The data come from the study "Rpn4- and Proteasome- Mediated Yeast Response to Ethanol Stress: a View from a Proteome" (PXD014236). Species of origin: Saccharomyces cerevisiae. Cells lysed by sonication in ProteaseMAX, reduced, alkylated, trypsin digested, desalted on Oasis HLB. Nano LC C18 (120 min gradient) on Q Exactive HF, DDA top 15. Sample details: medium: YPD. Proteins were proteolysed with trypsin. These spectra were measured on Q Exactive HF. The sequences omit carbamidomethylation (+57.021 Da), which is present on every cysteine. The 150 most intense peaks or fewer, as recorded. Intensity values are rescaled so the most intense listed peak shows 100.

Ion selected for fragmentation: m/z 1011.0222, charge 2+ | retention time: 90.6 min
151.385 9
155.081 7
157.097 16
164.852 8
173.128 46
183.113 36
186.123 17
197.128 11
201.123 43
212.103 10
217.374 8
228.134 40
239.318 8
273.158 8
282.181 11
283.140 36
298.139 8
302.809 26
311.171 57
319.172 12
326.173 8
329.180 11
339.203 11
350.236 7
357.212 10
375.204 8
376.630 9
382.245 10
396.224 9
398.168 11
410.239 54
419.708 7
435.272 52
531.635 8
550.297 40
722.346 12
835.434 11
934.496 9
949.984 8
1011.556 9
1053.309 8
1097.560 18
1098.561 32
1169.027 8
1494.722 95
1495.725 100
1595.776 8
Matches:
1. TVVGAVPGQDYVLGDDFIR - 0.99
Modifications: none
Precursor error: +1.6 ppm
Bonds covered: 9 of 18
From protein: Pleiotropic ABC efflux transporter of multiple drugs (PDR5, P33302)
Position in protein: 743-761
Termini: one end was not made by the enzyme
Ion assignments:
| m/z | ion |
|---|---|
| 155.08 | internal PG |
| 157.10 | internal VG |
| 173.13 | a2 |
| 183.11 | b2-H2O |
| 197.13 | internal VP |
| 201.12 | b2 |
| 228.13 | internal VGA |
| 282.18 | b3-H2O |
| 283.14 | internal PGQ |
| 339.20 | b4-H2O |
| 357.21 | b4 |
| 398.17 | internal PGQD |
| 410.24 | b5-H2O |
| 435.27 | y3 |
| 550.30 | y4 |
| 722.35 | y6 |
| 835.43 | y7 |
| 934.50 | y8 |
| 1097.56 | y9 |
| 1494.72 | y13 |
| 1495.73 | y13 isotope |